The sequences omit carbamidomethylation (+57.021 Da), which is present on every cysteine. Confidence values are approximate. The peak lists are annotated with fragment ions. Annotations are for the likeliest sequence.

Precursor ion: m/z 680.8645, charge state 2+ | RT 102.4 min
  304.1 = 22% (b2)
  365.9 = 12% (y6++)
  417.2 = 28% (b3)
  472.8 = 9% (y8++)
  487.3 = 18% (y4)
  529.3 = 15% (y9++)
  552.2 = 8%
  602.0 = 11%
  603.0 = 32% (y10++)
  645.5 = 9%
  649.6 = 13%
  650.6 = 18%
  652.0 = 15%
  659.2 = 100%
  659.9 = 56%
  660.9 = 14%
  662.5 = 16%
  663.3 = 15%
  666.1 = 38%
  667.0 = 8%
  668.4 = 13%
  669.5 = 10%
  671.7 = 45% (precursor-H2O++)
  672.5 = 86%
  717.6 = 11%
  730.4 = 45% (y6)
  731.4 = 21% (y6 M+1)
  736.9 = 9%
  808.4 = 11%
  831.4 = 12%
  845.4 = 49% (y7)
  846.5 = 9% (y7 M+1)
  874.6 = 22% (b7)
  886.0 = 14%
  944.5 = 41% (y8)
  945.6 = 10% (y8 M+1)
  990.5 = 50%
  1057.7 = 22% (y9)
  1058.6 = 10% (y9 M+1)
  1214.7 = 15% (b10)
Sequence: [Carbamyl]-LFLVDSRPQDK
Chance of being right: 0.80
Close rivals: another sequence or form (confidence 0.20)
Observed mass: 1359.714 Da

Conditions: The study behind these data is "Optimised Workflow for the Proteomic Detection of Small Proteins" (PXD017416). Sampled organism(s): Bacillus subtilis subsp. subtilis str. 168. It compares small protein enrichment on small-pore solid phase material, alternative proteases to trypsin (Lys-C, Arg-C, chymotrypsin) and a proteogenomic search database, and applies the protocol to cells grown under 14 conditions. Conditions of this sample: strain: 168 trp+; material: cells; extract: Lys-C digest; method: LTQ Orbitrap Elite, CID. Proteins were proteolysed with trypsin. For these spectra the fragmentation method was CID. The fragment scans are low resolution (about ±0.5 m/z).